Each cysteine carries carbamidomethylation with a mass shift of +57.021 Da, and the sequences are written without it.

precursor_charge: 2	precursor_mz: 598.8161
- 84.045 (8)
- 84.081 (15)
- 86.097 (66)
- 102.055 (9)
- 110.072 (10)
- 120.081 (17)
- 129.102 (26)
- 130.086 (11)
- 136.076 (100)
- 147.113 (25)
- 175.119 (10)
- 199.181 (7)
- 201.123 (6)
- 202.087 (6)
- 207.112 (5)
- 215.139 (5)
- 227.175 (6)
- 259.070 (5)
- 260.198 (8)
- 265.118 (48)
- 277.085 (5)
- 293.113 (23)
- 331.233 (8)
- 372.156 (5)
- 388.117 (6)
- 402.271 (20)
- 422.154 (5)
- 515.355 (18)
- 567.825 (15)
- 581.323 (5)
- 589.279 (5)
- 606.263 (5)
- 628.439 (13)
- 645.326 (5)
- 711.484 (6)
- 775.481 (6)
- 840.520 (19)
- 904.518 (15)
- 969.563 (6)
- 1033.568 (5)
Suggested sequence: YEEM[+15.9949]IIAAIK
Chance of being right: 0.99
Modified residues: oxidation on M4
Error: +1.5 ppm
Explained intensity: 80%
Cleavages seen: 9 of 9
Labelled peaks:
84.045: immonium E-H2O
84.081: immonium K-NH3
86.097: immonium L/I
102.055: immonium E
129.102: y(1)-H2O+
130.086: y(1)-NH3+
136.076: immonium Y
147.113: y(1)+
199.181: int. II-CO
227.175: int. II
260.198: y(2)+
265.118: a(2)+
277.085: int. EM[+15.9949]
293.113: b(2)+
331.233: y(3)+
402.271: y(4)+
422.154: b(3)+
515.355: y(5)+
628.439: y(6)+
775.481: y(7)+
840.520: y(8)-CH4SO+
904.518: y(8)+
969.563: y(9)-CH4SO+
1033.568: y(9)+

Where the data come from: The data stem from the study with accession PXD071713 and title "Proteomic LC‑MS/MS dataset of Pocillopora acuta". Derived from Pocillopora acuta. Recorded for this sample: material: whole larvae (pool of 10); time: stage 4 settler. Cleaved with trypsin. Precursors were fragmented using HCD; instrument: Q Exactive HF.